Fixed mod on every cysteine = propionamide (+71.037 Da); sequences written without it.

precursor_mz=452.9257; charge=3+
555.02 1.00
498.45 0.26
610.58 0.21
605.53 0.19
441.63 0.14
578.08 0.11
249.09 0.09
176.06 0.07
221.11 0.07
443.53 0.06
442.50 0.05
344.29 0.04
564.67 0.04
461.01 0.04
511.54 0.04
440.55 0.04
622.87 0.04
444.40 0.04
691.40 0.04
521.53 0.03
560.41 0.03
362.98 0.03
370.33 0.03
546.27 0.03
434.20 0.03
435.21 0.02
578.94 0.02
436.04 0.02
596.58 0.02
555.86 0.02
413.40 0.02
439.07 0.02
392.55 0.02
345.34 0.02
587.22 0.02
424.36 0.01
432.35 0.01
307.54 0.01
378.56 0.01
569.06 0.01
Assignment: FTIIGHQVNSIK
Estimated confidence: 0.99
Also possible: none close
Mods: none; Elemental formula: C62H101N17O17; Calculated mass: 1355.7561 Da; Bonds covered: 5 of 11; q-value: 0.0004; Precursor neutral mass: 1355.755 Da; Order not fixed by the main ion series: G5-Q7, V8-K12
Assigned peaks:
560.41,y5
441.63,y8++
498.45,y9++
555.02,y10++
605.53,y11++
249.09,b2
221.11,a2

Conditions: Sample conditions: run type: fraction series; organism: Methanosaeta and Candidatus Velamenicoccus archaeovorus (enrichment culture); material: cells; medium: methanogenic medium with limonene as carbon source; fraction: gel slice 10. The proteins underwent trypsin digestion. For these measurements the instrument was LTQ Orbitrap Velos and fragmentation was done by CID. Expect fragment mass errors of up to 0.5 m/z.